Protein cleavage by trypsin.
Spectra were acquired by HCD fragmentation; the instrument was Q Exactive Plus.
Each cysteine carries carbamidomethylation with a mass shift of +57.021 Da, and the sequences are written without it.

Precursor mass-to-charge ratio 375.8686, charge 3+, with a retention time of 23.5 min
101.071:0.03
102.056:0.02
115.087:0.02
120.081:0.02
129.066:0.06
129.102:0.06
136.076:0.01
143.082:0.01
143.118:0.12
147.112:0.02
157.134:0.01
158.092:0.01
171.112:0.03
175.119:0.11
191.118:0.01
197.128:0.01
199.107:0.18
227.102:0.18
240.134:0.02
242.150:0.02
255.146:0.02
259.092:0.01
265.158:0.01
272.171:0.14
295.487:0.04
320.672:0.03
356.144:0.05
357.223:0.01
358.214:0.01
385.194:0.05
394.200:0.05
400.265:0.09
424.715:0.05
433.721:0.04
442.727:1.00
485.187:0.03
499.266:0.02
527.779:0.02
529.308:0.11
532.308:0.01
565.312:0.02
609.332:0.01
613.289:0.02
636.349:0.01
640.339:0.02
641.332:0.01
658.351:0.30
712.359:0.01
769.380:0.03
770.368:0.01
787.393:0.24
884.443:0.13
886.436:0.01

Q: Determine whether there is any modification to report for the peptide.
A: No, there is none to report.

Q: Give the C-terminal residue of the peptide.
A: Arginine [R].

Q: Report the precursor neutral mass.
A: 1124.584 Da = 3 × (m/z − 1.00728).

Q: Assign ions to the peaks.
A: 101.071 (a2); 102.056 (immonium E); 129.066 (b2); 143.118 (internal-GL-CO); 158.092 (y1-NH3); 171.112 (internal-GL); 175.119 (y1); 199.107 (internal-PE-CO); 227.102 (internal-PE); 242.150 (b3); 255.146 (y2-NH3); 259.092 (internal-EE); 265.158 (y4++); 272.171 (y2); 295.487 (y7+++); 320.672 (y5-H2O++); 356.144 (internal-PEE); 385.194 (y6-H2O++); 394.200 (y6++); 400.265 (y3); 433.721 (y7-H2O++); 442.727 (y7++); 485.187 (internal-PEEE); 499.266 (y8++); 527.779 (y9++); 529.308 (y4); 640.339 (y5-H2O); 658.351 (y5); 769.380 (y6-H2O); 770.368 (y6-NH3); 787.393 (y6); 884.443 (y7)

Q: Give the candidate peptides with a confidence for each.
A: AGLPEEEKPR, probability 99%